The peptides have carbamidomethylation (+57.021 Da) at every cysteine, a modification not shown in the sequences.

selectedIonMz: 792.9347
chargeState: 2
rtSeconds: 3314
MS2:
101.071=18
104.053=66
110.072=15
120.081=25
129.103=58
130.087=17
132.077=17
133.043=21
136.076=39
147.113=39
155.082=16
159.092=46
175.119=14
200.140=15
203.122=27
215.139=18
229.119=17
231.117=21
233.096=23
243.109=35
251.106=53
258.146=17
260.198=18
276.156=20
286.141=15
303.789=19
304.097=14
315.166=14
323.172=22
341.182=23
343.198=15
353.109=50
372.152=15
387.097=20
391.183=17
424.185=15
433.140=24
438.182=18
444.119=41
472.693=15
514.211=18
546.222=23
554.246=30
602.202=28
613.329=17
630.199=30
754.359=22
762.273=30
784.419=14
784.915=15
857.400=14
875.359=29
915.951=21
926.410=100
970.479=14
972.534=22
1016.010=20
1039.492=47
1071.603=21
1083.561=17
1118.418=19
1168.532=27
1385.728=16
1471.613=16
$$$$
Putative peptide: KADAQVEDLLNQLK (prob. 90%)
Elemental formula: C68H117N19O24; Precursor error: +1.9 ppm; Cleavage: one end was not made by the enzyme; Order taken from the database: K1-A2, A4-Q5, E7-D8, N11-Q12
Annotation:
immonium Q: 101.071
y1-H2O: 129.103
y1-NH3: 130.087
y1: 147.113
b2: 200.140
y2: 260.198
b3: 315.166
b6: 613.329
parent-NH3++: 784.419
parent-NH3++ isotope: 784.915
b8: 857.400
b9: 970.479
y8: 972.534
y9: 1071.603
b10: 1083.561
y12: 1385.728

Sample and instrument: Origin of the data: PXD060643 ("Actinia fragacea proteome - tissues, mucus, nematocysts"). The material is from Actinia fragacea. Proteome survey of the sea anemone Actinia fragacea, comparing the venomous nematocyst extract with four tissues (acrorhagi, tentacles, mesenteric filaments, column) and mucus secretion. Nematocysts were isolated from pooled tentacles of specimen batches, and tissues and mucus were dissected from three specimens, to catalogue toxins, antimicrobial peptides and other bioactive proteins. The sample: extract: SDT buffer protein extract, trypsin digest. The enzyme used for digestion was trypsin. For these measurements the instrument was Q Exactive HF and fragmentation was done by HCD.